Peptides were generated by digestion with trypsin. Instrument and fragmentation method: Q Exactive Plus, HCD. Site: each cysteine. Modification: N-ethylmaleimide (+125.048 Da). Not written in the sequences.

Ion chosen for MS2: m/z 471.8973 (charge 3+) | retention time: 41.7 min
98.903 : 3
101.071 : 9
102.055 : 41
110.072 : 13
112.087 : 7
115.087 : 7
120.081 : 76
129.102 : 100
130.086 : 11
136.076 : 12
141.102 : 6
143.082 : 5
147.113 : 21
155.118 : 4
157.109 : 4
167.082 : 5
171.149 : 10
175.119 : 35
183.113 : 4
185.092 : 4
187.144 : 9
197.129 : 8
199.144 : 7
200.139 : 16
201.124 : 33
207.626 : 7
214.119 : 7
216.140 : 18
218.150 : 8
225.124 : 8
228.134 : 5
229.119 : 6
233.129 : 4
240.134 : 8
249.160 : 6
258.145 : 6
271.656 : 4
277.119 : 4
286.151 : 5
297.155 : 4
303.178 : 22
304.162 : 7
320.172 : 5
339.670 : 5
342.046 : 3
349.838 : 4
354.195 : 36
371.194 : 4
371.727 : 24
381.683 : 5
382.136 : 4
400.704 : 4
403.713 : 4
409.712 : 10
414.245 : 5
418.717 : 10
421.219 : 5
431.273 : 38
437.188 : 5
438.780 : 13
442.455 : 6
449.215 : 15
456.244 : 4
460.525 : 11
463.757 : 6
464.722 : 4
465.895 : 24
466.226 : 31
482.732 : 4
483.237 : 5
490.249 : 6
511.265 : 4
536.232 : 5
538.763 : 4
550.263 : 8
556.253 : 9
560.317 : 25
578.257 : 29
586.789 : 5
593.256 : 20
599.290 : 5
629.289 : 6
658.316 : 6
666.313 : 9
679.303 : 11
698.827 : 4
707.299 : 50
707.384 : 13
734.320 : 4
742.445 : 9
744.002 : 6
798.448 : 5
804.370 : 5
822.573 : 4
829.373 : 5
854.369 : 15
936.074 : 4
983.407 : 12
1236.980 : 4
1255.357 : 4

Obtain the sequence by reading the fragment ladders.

From precursor m/z 471.8973 and charge 3+, the neutral mass comes to 1412.670 Da.

y ladder as read from the C-terminus, with water plus a proton (19.018) as the base:
y1 175.119: +156.101 = R
y2 303.178: +128.059 = Q
y3 431.273: +128.095 = K
y4 560.317: +129.044 = E
y5 707.384: +147.067 = F
What is left from the last y ion to MH+: 706.29 = a stretch of undetermined residues

b series, read from the N-terminus, starting from a proton (1.007):
b2 320.172: +319.165 = possibly R + Y
b3 449.215: +129.043 = E
b4 578.257: +129.042 = E
b5 707.299: +129.042 = E
b6 854.369: +147.070 = F
b7 983.407: +129.038 = E
How far from the last b ion to MH+ minus water? 412.26 = a stretch of undetermined residues

So far the sequence reads {319.165}EEEFEKQR, with masses in place of the unread parts.

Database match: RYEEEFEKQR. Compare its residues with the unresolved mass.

319.165 Da is RY, whose residues add up to 319.164.
Calculated mass 1412.668 Da; observed 1412.670 Da.

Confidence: secure, 99%
Fragment assignments: 101.071 imm. Q; 102.055 imm. E; 112.087 imm. R-NH3; 120.081 imm. F; 136.076 imm. Y; 157.109 y1-H2O; 175.119 y1; 207.626 y3-NH3++; 216.140 y3++; 240.134 internal EK-H2O; 258.145 internal EK; 271.656 y4-H2O++; 277.119 internal EF; 286.151 y2-NH3; 303.178 y2; 320.172 b2; 354.195 y5++; 409.712 y6-H2O++; 414.245 y3-NH3; 418.717 y6++; 421.219 a3; 431.273 y3; 449.215 b3; 465.895 parent-H2O+++; 466.226 parent-NH3+++; 483.237 y7++; 550.263 a4; 556.253 b8++; 560.317 y4; 578.257 b4; 629.289 y9++; 679.303 a5; 707.299 b5; 707.384 y5; 854.369 b6; 983.407 b7